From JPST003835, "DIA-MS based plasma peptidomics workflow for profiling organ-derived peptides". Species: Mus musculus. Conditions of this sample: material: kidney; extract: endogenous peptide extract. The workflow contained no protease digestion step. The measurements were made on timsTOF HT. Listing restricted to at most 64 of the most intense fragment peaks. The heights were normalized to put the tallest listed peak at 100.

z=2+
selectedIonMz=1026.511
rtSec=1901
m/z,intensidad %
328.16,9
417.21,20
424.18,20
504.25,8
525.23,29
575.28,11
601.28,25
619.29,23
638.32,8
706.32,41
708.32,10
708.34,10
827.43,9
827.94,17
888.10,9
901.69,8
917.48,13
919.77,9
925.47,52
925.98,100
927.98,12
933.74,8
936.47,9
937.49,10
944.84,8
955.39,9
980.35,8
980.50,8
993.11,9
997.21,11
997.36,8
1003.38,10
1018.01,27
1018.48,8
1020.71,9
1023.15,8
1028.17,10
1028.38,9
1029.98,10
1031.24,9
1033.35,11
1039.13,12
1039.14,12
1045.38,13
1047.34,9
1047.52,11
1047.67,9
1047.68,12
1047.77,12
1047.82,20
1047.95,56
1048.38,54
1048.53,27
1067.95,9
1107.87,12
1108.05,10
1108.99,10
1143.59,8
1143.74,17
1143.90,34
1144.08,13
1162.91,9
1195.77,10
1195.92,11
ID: AMPFTASPAPSTRVITNQY
Conf.: 0.90
Other contenders: none in contention
Mods: none | Calculated monoisotopic mass: 2051.0146 Da | Explained intensity: 34% | Bond coverage: 6 of 18 | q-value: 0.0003 | Residues whose order the peaks leave open: A1-M2, P3-A6, P8-V14, N17-Y19
Peak assignments: 417.21 (internal PFTA); 424.18 (y3); 525.23 (y4); 601.28 (b6-H2O); 619.29 (b6); 638.32 (y5); 706.32 (b7); 925.47 (y17++); 925.98 (y17++ M+1); 1018.01 (parent-NH3++)